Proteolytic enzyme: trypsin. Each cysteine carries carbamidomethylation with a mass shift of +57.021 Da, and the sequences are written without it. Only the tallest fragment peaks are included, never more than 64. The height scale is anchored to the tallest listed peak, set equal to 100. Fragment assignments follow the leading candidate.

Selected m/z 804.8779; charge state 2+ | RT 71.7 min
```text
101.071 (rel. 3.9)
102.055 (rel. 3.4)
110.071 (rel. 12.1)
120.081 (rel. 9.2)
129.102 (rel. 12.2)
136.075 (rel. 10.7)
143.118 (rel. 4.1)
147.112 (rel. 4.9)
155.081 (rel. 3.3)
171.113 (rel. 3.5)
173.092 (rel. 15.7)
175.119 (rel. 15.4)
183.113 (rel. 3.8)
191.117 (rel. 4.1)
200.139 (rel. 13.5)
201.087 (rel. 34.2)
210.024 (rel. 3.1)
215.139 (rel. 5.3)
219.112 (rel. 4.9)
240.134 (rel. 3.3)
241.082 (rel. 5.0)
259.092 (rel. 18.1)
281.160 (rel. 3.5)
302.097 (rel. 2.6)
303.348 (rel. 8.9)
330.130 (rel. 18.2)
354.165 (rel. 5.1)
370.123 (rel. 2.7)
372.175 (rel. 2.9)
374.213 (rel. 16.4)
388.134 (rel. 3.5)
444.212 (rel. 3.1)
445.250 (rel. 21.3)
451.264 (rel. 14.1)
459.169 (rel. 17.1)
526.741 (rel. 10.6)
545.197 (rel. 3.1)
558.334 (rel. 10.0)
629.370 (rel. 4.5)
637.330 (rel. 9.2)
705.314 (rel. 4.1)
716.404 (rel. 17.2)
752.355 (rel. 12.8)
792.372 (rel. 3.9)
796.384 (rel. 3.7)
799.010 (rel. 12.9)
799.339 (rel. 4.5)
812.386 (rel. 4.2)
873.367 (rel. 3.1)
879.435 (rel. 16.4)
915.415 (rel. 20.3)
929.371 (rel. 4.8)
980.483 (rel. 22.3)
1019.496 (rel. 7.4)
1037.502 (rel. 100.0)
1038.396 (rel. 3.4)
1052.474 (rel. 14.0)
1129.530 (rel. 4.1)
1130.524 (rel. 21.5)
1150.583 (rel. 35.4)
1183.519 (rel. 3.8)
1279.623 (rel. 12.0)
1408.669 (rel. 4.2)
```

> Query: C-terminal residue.
Arginine, written R.

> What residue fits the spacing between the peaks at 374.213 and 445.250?
The two peaks differ by 71.037; this matches alanine (A), residue mass 71.037.

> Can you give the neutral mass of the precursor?
By the relation M = (m/z − 1.00728) × 2, M is 1607.741 Da.

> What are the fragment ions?
175.119  y1 +R
374.213  y4 +GAA
445.250  y5 +A
558.334  y6 +I
629.370  y7 +A
716.404  y8 +S
879.435  y9 +M(diox)
980.483  y10 +T
1037.502  y11 +G
1150.583  y12 +L
1279.623  y13 +E
1408.669  y14 +E
201.087  b2 +AE
330.130  b3 +E
459.169  b4 +E
1019.496  y11-H2O
173.092  a2
143.118  int LG-CO
171.113  int LG
241.082  int EE-H2O
259.092  int EE
354.165  int EEL-H2O
370.123  int EEE-H2O
372.175  int EEL
388.134  int EEE
102.055  immonium E

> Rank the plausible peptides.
{"AEEELGTM(diox)SAIAGAAR": 0.90}

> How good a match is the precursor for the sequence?
Theoretical m/z 804.8803; mass error -3.0 ppm.

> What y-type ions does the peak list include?
y1, y4, y5, y6, y7, y8, y9, y10, y11, y12, y13 and y14.

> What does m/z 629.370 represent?
The m/z 629.370 peak is y7, meaning the last 7 residues (AIAGAAR), charge 1+.

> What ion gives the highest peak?
The annotation at m/z 1037.502 is y11, which stands for the last 11 residues (GTMSAIAGAAR), charge 1+.